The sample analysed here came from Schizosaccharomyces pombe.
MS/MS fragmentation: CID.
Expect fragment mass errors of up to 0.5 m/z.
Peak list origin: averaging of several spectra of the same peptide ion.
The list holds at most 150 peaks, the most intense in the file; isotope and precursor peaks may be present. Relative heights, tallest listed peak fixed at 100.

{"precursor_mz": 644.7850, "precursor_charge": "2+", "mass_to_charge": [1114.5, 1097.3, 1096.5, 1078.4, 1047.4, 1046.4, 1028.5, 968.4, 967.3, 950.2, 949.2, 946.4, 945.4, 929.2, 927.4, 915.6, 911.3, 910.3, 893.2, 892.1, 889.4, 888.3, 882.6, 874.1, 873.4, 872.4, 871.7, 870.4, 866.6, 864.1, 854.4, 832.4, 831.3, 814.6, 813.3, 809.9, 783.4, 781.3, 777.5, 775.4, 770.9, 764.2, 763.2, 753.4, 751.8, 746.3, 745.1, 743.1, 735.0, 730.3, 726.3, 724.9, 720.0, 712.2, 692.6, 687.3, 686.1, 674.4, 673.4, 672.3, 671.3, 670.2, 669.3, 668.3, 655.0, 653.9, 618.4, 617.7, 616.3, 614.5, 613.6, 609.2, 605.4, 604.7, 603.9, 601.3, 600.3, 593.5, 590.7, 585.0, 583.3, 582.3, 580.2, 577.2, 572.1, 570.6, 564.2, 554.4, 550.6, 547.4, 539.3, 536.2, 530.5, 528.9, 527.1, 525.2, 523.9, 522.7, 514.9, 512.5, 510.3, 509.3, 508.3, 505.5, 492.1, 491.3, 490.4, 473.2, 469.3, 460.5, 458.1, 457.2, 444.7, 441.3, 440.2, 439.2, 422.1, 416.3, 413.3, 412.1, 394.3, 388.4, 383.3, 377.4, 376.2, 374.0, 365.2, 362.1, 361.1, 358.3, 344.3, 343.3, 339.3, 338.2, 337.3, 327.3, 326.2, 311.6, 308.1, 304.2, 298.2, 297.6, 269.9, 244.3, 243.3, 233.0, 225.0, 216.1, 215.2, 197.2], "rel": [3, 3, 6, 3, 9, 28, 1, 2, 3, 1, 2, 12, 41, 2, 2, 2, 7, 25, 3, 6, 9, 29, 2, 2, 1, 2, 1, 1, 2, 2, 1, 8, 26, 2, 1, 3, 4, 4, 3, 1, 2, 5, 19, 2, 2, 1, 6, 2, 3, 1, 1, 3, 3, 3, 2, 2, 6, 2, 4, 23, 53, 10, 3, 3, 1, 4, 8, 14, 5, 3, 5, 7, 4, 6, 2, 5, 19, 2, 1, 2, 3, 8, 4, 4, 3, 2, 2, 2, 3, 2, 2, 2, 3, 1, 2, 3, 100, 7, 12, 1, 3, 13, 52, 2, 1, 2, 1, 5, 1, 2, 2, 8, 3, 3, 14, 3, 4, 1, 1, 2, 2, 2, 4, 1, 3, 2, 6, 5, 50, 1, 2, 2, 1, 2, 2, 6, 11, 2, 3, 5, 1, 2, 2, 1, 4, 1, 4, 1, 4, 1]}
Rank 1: ELTGGC[Carbamidomethyl]YFGER [confident]
Modified residues: carbamidomethylation on C6
Molecular formula: C55H81N15O19S
Calculated monoisotopic mass: 1287.5554 Da
Matched intensity: 65%
From protein: 3-isopropylmalate dehydrogenase (leu1, P18869)
Ion assignments: 304.2 y2 +ER, 361.1 y3 +G, 508.3 y4 +F, 671.3 y5 +Y, 831.3 y6 +C[Carbamidomethyl], 888.3 y7 +G, 945.4 y8 +G, 1046.4 y9 +T, 523.9 y9++, 781.3 b7, 1114.5 b10 +FGE, 514.9 y9-H2O++, 326.2 b3-H2O, 440.2 b5-H2O, 600.3 b6-H2O, 763.2 b7-H2O, 910.3 b8-H2O, 967.3 b9-H2O, 1096.5 b10-H2O, 215.2 a2, 362.1 y3 13C, 441.3 b5-H2O 13C, 509.3 y4 13C, 601.3 b6-H2O 13C, 672.3 y5 13C, 764.2 b7-H2O 13C, 832.4 y6 13C, 889.4 y7 13C, 911.3 b8-H2O 13C, 946.4 y8 13C, 968.4 b9-H2O 13C, 1047.4 y9 13C, 1097.3 b10-H2O 13C